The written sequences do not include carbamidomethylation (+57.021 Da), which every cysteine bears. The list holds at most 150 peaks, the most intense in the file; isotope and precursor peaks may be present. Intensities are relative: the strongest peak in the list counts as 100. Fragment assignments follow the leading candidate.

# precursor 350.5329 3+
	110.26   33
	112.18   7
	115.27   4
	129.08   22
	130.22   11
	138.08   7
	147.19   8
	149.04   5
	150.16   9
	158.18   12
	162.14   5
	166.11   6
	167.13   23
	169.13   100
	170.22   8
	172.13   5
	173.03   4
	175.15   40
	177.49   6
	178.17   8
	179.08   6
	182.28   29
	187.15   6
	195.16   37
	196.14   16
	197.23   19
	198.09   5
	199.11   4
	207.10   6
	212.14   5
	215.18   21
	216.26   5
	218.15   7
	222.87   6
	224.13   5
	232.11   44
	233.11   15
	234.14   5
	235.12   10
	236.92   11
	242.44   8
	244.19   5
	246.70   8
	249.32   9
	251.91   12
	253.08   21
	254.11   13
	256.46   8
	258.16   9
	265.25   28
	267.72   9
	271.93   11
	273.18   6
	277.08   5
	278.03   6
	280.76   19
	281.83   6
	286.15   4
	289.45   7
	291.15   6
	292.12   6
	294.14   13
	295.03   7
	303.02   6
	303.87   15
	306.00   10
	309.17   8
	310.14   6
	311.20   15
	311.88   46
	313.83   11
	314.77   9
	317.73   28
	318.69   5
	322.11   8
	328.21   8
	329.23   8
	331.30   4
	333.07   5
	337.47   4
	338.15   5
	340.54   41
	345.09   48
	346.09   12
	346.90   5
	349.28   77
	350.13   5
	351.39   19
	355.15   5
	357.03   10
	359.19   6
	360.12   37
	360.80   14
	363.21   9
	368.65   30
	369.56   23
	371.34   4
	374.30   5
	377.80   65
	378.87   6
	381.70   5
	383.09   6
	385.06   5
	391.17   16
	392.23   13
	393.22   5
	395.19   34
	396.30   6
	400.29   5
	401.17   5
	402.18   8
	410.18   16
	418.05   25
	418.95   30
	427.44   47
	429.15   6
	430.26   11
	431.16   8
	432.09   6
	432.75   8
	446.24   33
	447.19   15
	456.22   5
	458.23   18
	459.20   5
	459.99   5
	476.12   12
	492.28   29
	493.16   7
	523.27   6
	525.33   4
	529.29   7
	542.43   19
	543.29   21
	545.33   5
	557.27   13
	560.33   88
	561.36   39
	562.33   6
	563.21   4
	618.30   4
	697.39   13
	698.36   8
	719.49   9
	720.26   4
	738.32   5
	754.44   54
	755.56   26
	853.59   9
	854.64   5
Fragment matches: 175.15: y1, 232.11: y2, 446.24: y4, 560.33: y5, 280.76: y5++, 697.39: y6, 754.44: y7, 377.80: y7++, 427.44: y8++, 328.21: y3-NH3, 169.13: a2, 110.26: immonium H, 561.36: y5 M+1, 755.56: y7 M+1
Proposed sequence: VPVGHNTLGR
Confidence: 99%
Mods: none
Theoretical neutral mass: 1048.5778 Da
Mass error: -0.9 ppm
Intensity explained: 28%
Backbone bonds with an ion: 7 of 9
From protein: ATP synthase subunit beta (atpD, A0A1S1P256)
Organism: Methylorubrum extorquens
Observed mass: 1048.577 Da
Stretches of unproven order: V1-P2, T7-L8

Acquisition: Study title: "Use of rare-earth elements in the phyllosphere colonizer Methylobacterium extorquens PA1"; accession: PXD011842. The sample under study is from Methylorubrum extorquens PA1. Sample conditions: strain: PA1; material: bacterial cells. Proteins were subjected to digestion with trypsin. MS/MS on Orbitrap Fusion, fragmentation by HCD. Fragment tolerance: 0.5 m/z.